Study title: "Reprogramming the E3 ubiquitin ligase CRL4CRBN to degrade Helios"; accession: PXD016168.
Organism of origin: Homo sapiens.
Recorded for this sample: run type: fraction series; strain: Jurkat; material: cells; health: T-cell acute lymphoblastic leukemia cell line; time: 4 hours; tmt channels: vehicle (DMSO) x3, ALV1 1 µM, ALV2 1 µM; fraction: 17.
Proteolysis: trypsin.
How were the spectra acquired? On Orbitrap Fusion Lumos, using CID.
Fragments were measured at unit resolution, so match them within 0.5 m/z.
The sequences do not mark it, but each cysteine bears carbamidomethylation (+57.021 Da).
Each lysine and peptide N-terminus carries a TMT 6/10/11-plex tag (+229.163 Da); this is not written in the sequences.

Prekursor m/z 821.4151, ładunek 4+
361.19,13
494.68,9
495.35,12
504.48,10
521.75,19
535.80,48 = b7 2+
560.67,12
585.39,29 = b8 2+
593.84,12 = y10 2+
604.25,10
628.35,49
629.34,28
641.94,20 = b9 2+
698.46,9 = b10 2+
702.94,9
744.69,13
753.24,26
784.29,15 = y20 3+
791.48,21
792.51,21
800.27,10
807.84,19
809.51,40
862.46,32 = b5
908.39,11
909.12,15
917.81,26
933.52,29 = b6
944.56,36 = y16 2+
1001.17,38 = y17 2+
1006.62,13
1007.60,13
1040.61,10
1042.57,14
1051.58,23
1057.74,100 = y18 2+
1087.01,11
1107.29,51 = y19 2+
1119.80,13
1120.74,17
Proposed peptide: EEMQDAHVILNDITEECRPPSSLITR
Confidence: highly likely, 90%
Other possibilities: none
Formula: C135[13C]4H229N38[15N]O48S2
Share of listed intensity explained: 46%
Bonds covered: 7 of 25
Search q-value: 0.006
From protein: Integrin-linked kinase-associated serine/threonine phosphatase 2C (ILKAP, Q9H0C8)
Location: 119-144
Neutral mass: 3281.631 Da
Order taken from the database: E1-D5, N11-E16, C17-R26